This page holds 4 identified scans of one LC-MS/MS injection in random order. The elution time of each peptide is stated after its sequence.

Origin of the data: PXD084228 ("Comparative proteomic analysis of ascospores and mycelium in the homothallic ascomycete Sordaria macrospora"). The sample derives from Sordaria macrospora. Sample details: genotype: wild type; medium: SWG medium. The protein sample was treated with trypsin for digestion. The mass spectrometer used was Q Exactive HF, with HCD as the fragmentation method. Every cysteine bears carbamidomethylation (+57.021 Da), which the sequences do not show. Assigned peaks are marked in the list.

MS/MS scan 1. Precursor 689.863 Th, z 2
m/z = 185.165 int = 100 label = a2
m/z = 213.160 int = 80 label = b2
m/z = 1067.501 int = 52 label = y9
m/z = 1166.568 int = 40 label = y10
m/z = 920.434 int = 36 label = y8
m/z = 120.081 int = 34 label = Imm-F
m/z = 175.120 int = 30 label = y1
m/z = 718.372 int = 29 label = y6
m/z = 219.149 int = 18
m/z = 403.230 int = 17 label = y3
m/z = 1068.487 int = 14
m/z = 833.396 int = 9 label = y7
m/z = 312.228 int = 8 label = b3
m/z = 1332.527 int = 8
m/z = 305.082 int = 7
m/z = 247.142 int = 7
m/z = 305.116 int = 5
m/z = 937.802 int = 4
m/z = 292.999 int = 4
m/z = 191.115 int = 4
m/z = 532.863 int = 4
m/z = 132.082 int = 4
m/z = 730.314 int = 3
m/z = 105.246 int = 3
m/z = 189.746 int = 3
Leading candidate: VIVFSDSLDIDR
Probability correct: 99%
Runners-up: none close
Retention time: 54.9 min

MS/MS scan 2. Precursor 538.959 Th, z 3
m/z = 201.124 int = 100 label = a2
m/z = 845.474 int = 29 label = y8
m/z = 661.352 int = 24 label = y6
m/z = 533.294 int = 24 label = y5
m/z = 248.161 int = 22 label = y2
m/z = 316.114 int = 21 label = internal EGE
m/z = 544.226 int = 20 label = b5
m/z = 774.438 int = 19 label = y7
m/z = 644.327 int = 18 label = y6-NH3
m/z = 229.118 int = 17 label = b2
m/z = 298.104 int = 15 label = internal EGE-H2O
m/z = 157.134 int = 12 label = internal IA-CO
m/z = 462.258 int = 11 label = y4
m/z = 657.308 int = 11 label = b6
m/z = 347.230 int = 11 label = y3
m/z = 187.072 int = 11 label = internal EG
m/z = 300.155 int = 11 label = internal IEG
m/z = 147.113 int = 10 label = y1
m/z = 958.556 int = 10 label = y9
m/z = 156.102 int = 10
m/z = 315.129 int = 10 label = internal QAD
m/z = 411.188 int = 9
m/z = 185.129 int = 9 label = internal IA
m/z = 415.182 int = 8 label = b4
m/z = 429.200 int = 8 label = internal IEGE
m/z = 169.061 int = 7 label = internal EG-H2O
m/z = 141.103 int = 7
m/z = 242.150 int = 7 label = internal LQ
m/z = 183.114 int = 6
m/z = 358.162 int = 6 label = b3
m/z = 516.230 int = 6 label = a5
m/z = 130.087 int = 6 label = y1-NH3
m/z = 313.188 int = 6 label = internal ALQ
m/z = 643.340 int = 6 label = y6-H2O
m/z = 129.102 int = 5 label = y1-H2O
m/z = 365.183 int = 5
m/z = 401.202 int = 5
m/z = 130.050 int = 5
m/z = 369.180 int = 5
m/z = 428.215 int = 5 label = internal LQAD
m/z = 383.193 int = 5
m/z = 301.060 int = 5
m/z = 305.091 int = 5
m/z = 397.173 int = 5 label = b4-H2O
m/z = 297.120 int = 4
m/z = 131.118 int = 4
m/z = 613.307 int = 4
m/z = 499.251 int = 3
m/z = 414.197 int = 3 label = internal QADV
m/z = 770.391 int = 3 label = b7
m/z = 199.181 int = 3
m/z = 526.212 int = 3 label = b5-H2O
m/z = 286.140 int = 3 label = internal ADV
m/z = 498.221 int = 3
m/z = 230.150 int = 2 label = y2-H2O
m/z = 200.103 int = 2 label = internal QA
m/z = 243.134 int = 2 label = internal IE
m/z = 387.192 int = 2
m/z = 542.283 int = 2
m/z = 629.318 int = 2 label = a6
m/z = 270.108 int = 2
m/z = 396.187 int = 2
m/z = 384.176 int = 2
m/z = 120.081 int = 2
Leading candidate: DIEGEIIALQADVTK
Probability correct: 99%
Runners-up: none close
Retention time: 75.3 min

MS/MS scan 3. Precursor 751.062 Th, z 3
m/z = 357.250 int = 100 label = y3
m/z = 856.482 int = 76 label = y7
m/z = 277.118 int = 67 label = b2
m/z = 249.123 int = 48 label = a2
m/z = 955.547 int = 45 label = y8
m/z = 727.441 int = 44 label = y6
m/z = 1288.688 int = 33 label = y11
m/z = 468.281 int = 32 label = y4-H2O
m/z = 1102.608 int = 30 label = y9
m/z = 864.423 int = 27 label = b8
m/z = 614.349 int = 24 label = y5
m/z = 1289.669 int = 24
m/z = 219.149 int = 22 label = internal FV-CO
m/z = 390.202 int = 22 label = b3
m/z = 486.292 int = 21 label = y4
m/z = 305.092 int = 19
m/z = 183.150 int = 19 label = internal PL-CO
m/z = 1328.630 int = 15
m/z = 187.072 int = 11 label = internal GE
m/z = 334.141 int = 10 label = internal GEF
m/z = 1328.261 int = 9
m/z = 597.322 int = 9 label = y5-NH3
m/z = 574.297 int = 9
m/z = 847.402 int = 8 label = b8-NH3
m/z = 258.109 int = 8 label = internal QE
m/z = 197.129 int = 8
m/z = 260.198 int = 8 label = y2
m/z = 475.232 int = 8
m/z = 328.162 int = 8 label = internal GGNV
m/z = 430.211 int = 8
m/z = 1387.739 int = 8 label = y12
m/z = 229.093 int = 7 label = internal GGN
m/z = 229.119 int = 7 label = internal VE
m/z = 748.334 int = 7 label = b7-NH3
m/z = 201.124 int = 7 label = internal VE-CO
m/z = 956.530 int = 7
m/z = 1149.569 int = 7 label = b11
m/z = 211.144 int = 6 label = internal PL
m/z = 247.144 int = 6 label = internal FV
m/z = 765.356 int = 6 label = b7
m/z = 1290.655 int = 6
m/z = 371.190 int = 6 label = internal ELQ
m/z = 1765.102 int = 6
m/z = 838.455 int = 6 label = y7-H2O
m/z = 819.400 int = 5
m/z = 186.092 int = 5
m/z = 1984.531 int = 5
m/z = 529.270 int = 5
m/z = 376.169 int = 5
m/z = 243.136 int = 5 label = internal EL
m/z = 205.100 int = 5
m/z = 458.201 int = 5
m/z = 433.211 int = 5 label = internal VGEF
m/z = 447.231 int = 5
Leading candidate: FELFGGNVVGEFVELQEPLK
Probability correct: 99%
Runners-up: none close
Retention time: 82.8 min

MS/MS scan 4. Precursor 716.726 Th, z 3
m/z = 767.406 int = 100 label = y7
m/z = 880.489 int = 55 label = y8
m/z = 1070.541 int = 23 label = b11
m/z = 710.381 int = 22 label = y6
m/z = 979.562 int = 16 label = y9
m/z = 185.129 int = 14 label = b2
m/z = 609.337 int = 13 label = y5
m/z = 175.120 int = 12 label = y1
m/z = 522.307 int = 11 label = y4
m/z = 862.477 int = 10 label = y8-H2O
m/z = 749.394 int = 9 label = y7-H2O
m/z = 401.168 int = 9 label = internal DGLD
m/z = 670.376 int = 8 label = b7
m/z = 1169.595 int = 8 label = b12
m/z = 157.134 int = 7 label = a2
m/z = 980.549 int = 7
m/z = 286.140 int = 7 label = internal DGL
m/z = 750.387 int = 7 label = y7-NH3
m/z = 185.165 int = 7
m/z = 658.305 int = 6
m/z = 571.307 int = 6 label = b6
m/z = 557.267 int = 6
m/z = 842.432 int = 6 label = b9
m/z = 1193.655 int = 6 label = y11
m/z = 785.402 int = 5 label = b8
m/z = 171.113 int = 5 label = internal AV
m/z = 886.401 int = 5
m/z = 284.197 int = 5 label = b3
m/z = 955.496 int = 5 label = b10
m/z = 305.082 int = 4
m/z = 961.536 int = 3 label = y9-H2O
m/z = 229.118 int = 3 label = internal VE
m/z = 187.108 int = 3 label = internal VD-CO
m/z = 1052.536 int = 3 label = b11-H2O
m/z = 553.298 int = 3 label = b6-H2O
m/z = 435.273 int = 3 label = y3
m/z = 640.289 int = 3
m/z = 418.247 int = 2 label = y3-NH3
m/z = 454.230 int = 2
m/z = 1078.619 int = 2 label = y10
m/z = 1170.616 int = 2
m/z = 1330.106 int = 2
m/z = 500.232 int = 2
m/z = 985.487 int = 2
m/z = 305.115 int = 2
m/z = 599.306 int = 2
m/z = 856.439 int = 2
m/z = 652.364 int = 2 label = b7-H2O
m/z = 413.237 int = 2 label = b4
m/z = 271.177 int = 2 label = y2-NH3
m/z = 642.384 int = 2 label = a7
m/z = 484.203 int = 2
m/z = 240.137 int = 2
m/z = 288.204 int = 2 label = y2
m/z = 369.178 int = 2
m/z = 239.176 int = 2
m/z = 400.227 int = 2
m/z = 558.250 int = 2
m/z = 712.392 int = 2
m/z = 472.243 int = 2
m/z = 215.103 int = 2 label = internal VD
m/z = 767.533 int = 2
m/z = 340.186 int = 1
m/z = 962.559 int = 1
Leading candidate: LAVETGVDGLDVVIGTSSFLR
Probability correct: 99%
Runners-up: none close
Retention time: 79.2 min